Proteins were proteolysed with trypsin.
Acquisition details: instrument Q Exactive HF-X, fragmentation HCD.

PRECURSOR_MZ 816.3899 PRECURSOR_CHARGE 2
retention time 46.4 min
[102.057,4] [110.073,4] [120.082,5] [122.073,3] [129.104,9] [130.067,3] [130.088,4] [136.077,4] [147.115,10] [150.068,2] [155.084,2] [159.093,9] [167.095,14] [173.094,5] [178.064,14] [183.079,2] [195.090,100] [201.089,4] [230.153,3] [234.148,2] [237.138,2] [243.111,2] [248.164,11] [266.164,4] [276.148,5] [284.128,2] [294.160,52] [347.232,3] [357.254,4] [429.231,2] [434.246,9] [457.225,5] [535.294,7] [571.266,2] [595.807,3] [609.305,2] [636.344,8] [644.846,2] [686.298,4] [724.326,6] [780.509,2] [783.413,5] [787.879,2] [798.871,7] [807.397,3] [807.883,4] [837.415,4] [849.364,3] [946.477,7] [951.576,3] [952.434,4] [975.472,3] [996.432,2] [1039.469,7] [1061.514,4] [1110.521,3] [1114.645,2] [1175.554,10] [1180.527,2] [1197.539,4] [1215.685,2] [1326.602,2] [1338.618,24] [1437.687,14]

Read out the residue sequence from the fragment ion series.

The precursor's neutral mass is 1630.765 Da, given m/z 816.3899 and charge 2+.

Start at 19.018 (water plus a proton) and follow the y series from the C-terminus:
y1 147.115: +128.097 = K
y2 248.164: +101.049 = T
y3 434.246: +186.082 = W
y4 535.294: +101.048 = T
y5 636.344: +101.050 = T
y6 783.413: +147.069 = F
y7 946.477: +163.064 = Y
y8 1061.514: +115.037 = D
y9 1175.554: +114.040 = N
y10 1338.618: +163.064 = Y
y11 1437.687: +99.069 = V
Last y ion to MH+: 194.09 = maybe G + H; order not shown

Series: b; read from: N-terminus; start: a proton (1.007):
b2 195.090: +194.083 = maybe G + H; order not shown
b3 294.160: +99.070 = V
b4 457.225: +163.065 = Y
b5 571.266: +114.041 = N
b6 686.298: +115.032 = D
b7 849.364: +163.066 = Y
b8 996.432: +147.068 = F

So far the sequence reads [gap 194.083]VYNDYFTTWTK, with masses in place of the unread parts.

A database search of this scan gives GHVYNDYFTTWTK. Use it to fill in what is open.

- GH: calculated 194.080, observed 194.083
Peptide mass: 1630.742 Da (calculated).

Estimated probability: 0.99
Fragment assignments:
110.073 H immonium
120.082 F immonium
129.104 y1-H2O
130.088 y1-NH3
136.077 Y immonium
147.115 y1
159.093 W immonium
167.095 a2
195.090 b2
230.153 y2-H2O
237.138 internal HV
248.164 y2
266.164 a3
276.148 b3-H2O
294.160 b3
429.231 a4
434.246 y3
457.225 b4
535.294 y4
571.266 b5
636.344 y5
686.298 b6
783.413 y6
787.879 y12(2+)
807.883 parent-NH3(2+)
849.364 b7
946.477 y7
996.432 b8
1061.514 y8
1175.554 y9
1180.527 b10-H2O
1338.618 y10
1437.687 y11